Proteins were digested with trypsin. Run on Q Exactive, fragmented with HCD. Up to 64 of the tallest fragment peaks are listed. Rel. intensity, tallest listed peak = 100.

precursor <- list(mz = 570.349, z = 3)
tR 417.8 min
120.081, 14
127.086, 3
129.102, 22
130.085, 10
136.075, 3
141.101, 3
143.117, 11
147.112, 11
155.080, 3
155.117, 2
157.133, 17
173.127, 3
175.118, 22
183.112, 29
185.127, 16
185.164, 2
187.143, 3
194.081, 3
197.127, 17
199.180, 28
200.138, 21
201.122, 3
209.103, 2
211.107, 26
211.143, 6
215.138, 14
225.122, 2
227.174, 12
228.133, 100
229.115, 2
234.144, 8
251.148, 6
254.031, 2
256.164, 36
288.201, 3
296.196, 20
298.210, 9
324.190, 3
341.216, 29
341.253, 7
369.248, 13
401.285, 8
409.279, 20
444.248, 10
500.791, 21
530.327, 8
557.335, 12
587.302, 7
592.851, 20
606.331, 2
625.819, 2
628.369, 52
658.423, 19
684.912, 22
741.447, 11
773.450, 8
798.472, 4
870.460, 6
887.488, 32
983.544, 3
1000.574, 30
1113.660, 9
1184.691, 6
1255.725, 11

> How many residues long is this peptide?
The peptide is 15 residues long.

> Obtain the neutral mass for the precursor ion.
Mass (neutral) 1708.025 Da, computed as (m/z − 1.00728) × 3.

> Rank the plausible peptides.
LNLIAAILNDKELLR (99%)

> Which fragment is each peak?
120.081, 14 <?>
127.086, 3 <?>
129.102, 22 <?>
130.085, 10 <?>
136.075, 3 <?>
141.101, 3 <?>
143.117, 11 <?>
147.112, 11 <?>
155.080, 3 <?>
155.117, 2 <?>
157.133, 17 <internal-IA-CO>
173.127, 3 <?>
175.118, 22 <y1>
183.112, 29 <?>
185.127, 16 <internal-IA>
185.164, 2 <?>
187.143, 3 <?>
194.081, 3 <?>
197.127, 17 <?>
199.180, 28 <internal-LI-CO>
200.138, 21 <a2>
201.122, 3 <?>
209.103, 2 <?>
211.107, 26 <b2-NH3>
211.143, 6 <?>
215.138, 14 <?>
225.122, 2 <?>
227.174, 12 <internal-LI>
228.133, 100 <b2>
229.115, 2 <?>
234.144, 8 <?>
251.148, 6 <?>
254.031, 2 <?>
256.164, 36 <internal-IAA>
288.201, 3 <y2>
296.196, 20 <?>
298.210, 9 <internal-LIA>
324.190, 3 <b3-NH3>
341.216, 29 <b3>
341.253, 7 <?>
369.248, 13 <internal-LIAA>
401.285, 8 <y3>
409.279, 20 <?>
444.248, 10 <y7^2+>
500.791, 21 <y8^2+>
530.327, 8 <y4>
557.335, 12 <y9^2+>
587.302, 7 <?>
592.851, 20 <y10^2+>
606.331, 2 <?>
625.819, 2 <?>
628.369, 52 <y11^2+>
658.423, 19 <y5>
684.912, 22 <y12^2+>
741.447, 11 <y13^2+>
773.450, 8 <y6>
798.472, 4 <y14^2+>
870.460, 6 <y7-NH3>
887.488, 32 <y7>
983.544, 3 <y8-NH3>
1000.574, 30 <y8>
1113.660, 9 <y9>
1184.691, 6 <y10>
1255.725, 11 <y11>

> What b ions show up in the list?
b2 and b3.

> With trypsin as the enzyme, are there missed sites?
Yes, 1; the enzyme did not cut after K11.

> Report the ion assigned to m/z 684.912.
The peak at m/z 684.912 is assigned to y12^2+, which represents the last 12 residues (IAAILNDKELLR), charge 2+.